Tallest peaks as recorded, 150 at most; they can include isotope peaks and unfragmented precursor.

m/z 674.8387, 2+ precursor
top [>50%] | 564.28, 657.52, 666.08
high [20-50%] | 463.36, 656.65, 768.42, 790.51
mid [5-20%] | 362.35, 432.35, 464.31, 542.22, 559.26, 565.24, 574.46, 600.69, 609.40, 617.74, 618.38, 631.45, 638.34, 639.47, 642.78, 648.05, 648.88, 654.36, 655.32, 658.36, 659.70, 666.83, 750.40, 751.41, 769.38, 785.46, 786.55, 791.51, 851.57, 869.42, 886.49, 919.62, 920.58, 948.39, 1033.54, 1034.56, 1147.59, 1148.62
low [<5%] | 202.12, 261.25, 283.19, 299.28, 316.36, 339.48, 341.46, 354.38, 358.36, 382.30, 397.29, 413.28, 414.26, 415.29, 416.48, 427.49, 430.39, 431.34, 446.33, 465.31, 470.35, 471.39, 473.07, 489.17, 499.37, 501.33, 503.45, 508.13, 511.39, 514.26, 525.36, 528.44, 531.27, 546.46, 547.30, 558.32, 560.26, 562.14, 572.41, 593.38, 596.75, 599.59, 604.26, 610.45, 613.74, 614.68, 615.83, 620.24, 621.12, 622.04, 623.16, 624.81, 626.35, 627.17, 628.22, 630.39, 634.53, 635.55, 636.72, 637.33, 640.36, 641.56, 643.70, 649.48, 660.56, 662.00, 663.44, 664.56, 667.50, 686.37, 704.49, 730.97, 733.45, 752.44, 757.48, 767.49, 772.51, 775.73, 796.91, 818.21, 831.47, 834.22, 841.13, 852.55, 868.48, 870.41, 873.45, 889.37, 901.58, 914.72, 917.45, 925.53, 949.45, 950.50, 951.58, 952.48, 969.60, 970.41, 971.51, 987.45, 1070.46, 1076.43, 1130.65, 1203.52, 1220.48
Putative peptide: NSNNELLTTTNK (confidence 0.99)
Elemental formula: C54H93N17O23
Theoretical neutral mass: 1347.6630 Da
Matched intensity: 50%
Backbone bonds with an ion: 9 of 11
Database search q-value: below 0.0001
Measured neutral mass: 1347.663 Da
Residues the ladder does not order: N11-K12
Peak identities:
202.12  b2
261.25  y2
362.35  y3
463.36  y4
464.31  y4 isotope
542.22  b5-NH3
559.26  b5
560.26  b5 isotope
564.28  y5
565.24  y5 isotope
574.46  y10^2
617.74  y11^2
654.36  b6-H2O
655.32  b6-NH3
666.08  p-H2O^2
767.49  b7-H2O
768.42  b7-NH3
769.38  b7-NH3 isotope
785.46  b7
790.51  y7
791.51  y7 isotope
868.48  b8-H2O
869.42  b8-NH3
870.41  b8-NH3 isotope
886.49  b8
901.58  y8-H2O
919.62  y8
920.58  y8 isotope
969.60  b9-H2O
987.45  b9
1033.54  y9
1034.56  y9 isotope
1147.59  y10
1148.62  y10 isotope

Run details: Species in the dataset: Bathymodiolus thermophilus and Bathymodiolus azoricus. Sample conditions: material: gill tissue. The proteins had been digested by trypsin. Fragment tolerance: 0.5 m/z.